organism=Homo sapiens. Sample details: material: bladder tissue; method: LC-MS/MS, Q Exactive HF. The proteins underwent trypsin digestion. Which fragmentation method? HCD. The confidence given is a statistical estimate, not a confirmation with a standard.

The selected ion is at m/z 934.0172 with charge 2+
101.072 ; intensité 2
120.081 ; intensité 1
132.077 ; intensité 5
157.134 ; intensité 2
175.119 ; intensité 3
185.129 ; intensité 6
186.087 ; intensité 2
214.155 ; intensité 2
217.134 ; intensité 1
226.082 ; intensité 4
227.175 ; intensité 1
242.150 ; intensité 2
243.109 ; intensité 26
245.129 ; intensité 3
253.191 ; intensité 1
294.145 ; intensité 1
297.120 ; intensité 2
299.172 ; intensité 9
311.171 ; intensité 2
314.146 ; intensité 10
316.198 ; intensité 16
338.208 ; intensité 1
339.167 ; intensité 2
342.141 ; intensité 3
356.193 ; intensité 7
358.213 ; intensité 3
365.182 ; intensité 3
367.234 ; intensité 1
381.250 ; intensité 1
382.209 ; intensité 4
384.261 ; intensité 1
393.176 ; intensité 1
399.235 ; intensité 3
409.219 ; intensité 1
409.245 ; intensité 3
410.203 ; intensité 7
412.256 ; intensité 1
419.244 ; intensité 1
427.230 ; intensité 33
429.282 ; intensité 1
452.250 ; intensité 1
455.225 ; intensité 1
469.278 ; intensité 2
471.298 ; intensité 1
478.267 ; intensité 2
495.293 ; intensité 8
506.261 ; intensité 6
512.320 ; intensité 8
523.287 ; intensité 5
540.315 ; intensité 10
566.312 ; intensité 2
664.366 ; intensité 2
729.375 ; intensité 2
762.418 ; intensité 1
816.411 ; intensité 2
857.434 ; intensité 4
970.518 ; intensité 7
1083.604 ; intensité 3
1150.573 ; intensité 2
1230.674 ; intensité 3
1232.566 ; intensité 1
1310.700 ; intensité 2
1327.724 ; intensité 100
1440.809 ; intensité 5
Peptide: LANQIPFIIQYFMLR
Reliability: 99%
Chemical formula: C90H139N21O20S; Error: -1.5 ppm; Cleavages seen: 12 of 14; Protein's organism: Homo sapiens; Measured neutral mass: 1866.020 Da; Residues whose order the peaks leave open: L1-A2, M13-L14
Matched peaks:
101.072 ; intensité 2 imm(Q)
120.081 ; intensité 1 imm(F)
132.077 ; intensité 5 unknown
157.134 ; intensité 2 a2
175.119 ; intensité 3 y1
185.129 ; intensité 6 b2
186.087 ; intensité 2 internal AN
214.155 ; intensité 2 internal QI-CO
217.134 ; intensité 1 internal PF-CO
226.082 ; intensité 4 unknown
227.175 ; intensité 1 internal II
242.150 ; intensité 2 internal QI
243.109 ; intensité 26 internal NQ
245.129 ; intensité 3 internal PF
253.191 ; intensité 1 unknown
294.145 ; intensité 1 unknown
297.120 ; intensité 2 unknown
299.172 ; intensité 9 b3
311.171 ; intensité 2 unknown
314.146 ; intensité 10 internal ANQ
316.198 ; intensité 16 unknown
338.208 ; intensité 1 unknown
339.167 ; intensité 2 unknown
342.141 ; intensité 3 unknown
356.193 ; intensité 7 internal NQI
358.213 ; intensité 3 internal IPF
365.182 ; intensité 3 unknown
367.234 ; intensité 1 unknown
381.250 ; intensité 1 unknown
382.209 ; intensité 4 unknown
384.261 ; intensité 1 unknown
393.176 ; intensité 1 unknown
399.235 ; intensité 3 a4
409.219 ; intensité 1 b4-H2O
409.245 ; intensité 3 unknown
410.203 ; intensité 7 b4-NH3
412.256 ; intensité 1 unknown
419.244 ; intensité 1 y3
427.230 ; intensité 33 b4
429.282 ; intensité 1 unknown
452.250 ; intensité 1 unknown
455.225 ; intensité 1 unknown
469.278 ; intensité 2 unknown
471.298 ; intensité 1 internal IPFI
478.267 ; intensité 2 unknown
495.293 ; intensité 8 unknown
506.261 ; intensité 6 unknown
512.320 ; intensité 8 a5
523.287 ; intensité 5 b5-NH3
540.315 ; intensité 10 b5
566.312 ; intensité 2 y4
664.366 ; intensité 2 y10++
729.375 ; intensité 2 y5
762.418 ; intensité 1 internal PFIIQY
816.411 ; intensité 2 unknown
857.434 ; intensité 4 y6
970.518 ; intensité 7 y7
1083.604 ; intensité 3 y8
1150.573 ; intensité 2 unknown
1230.674 ; intensité 3 y9
1232.566 ; intensité 1 unknown
1310.700 ; intensité 2 y10-NH3
1327.724 ; intensité 100 y10
1440.809 ; intensité 5 y11